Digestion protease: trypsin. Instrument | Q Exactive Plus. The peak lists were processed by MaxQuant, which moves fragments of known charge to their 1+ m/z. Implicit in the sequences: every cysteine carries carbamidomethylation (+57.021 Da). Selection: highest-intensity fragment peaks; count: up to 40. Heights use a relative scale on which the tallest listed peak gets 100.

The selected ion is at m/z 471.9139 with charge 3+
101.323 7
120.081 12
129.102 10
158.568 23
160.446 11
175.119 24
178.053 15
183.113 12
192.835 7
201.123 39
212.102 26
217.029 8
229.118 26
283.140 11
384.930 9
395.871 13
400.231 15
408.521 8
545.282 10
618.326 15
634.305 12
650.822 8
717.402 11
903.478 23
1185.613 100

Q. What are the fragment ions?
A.
618.326,y4
717.402,y5
903.478,y6
1185.613,y9
650.822,y10(2+)
229.118,b2
634.305,b10(2+)
129.102,y1-H2O
201.123,a2
212.102,PN internal
283.140,PNA internal

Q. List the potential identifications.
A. IDPNAWVERWK
Estimated probability: 99%
Runners-up: none